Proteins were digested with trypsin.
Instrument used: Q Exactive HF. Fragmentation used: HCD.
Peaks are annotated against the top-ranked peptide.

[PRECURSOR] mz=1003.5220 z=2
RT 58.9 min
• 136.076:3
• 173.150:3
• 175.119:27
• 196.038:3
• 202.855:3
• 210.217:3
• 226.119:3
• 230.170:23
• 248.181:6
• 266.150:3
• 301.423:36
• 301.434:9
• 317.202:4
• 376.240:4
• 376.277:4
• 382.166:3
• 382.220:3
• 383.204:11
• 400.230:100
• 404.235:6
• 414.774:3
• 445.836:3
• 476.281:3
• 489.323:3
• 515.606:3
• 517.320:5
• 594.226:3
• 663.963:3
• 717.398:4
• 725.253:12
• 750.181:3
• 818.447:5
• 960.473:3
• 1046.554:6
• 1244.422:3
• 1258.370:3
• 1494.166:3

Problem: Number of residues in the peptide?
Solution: 17 residues long.

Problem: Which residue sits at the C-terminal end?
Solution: The residue is arginine (R).

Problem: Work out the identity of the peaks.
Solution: 175.119 is y1 +R; 400.230 is y3 +PQ; 960.473 is y9; 317.202 is b1 +[TMT6plex]-S; 404.235 is b2 +S; 517.320 is b3 +L; 717.398 is b5 +AE; 818.447 is b6 +T; 1046.554 is b8 +LD; 382.220 is y3-H2O; 383.204 is y3-NH3; 376.240 is a2; 489.323 is a3; 226.119 is internal PQ; 230.170 is intact tag

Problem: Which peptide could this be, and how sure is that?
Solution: [TMT6plex]-SSLAETLDSTGSLDPQR (99%)

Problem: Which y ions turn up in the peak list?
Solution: y1, y3 and y9.